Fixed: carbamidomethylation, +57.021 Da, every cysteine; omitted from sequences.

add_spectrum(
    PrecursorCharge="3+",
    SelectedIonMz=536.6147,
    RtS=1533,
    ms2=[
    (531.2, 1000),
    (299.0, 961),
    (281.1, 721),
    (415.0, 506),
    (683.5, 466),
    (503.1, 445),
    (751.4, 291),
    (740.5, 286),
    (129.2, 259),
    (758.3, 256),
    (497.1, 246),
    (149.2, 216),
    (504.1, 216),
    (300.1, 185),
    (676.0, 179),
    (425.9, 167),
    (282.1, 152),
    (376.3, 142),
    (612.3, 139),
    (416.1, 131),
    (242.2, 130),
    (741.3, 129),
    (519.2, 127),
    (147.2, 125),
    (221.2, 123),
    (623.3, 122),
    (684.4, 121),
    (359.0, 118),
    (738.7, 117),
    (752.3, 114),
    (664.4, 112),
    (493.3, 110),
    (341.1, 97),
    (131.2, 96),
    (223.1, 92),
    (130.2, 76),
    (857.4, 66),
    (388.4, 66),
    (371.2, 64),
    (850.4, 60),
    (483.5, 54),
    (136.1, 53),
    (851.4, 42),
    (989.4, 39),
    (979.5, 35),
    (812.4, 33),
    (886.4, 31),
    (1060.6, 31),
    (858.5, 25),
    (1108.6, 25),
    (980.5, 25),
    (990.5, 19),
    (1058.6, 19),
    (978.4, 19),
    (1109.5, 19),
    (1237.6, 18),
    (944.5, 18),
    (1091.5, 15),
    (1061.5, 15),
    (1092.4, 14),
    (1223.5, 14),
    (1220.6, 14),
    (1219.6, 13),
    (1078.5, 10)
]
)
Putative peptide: KELEEEVSNFQKK 0.99
Modifications: none
Calculated monoisotopic mass: 1606.8203 Da
Precursor mass error: +1.3 ppm
Intensity explained: 23%
Bonds covered: 10 of 12
Protein: Septin-11 (Septin11, Q8C1B7)
Measured neutral mass: 1606.822 Da
Stretches of unproven order: F10-K12
What each peak is: 147.2 [y1]; 664.4 [y5]; 751.4 [y6]; 376.3 [y6(2+)]; 850.4 [y7]; 425.9 [y7(2+)]; 979.5 [y8]; 1108.6 [y9]; 1237.6 [y10]; 676.0 [y11(2+)]; 740.5 [y12(2+)]; 371.2 [b3]; 758.3 [b6]; 857.4 [b7]; 944.5 [b8]; 1058.6 [b9]; 612.3 [b5-NH3]; 752.3 [y6 M+1]; 851.4 [y7 M+1]; 858.5 [b7 M+1]; 980.5 [y8 M+1]; 1109.5 [y9 M+1]

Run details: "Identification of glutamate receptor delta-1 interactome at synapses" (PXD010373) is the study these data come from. Organism: Mus musculus. The sample: strain: Swiss; material: brain synaptic membrane fraction; time: postnatal day 15; extract: immunoprecipitation, on-bead tryptic digest. Proteins were proteolysed with trypsin. Instrument = Orbitrap Fusion Lumos; fragmentation = HCD. Fragments were measured at unit resolution, so match them within 0.5 m/z.